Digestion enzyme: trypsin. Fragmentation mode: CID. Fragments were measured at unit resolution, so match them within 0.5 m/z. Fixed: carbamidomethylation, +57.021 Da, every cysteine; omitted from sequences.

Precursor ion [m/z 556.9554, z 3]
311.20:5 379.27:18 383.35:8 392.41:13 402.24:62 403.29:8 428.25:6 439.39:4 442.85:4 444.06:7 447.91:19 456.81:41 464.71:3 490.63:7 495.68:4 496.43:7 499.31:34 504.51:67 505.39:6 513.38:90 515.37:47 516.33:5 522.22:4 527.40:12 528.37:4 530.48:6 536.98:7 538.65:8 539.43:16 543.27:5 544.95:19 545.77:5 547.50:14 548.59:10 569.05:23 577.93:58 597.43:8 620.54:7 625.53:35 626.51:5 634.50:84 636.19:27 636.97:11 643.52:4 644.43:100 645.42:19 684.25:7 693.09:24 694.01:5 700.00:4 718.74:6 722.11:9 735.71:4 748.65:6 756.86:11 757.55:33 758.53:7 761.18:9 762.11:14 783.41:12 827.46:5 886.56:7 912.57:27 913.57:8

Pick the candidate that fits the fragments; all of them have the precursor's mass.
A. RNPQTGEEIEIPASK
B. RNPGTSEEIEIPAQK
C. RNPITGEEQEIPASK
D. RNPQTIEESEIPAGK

Answer: A
How many b and y ions does each candidate match? 21 for A, 6 for B, 10 for C and 7 for D.

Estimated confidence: very high
Fragment assignments: y7++ 379.27; b7-H2O++ 383.35; b7++ 392.41; y4 402.24; y4 iso1 403.29; b8-H2O++ 447.91; b8++ 456.81; b4 496.43; b9-H2O++ 504.51; b9++ 513.38; y5 515.37; y5 iso1 516.33; y10++ 536.98; b10-H2O++ 569.05; b10++ 577.93; b5 597.43; b11-H2O++ 625.53; b11++ 634.50; y6 644.43; y6 iso1 645.42; y13++ 700.00; y14++ 756.86; y7 757.55; y7 iso1 758.53; b14++ 762.11; b7 783.41; y8 886.56; b8 912.57; b8 iso1 913.57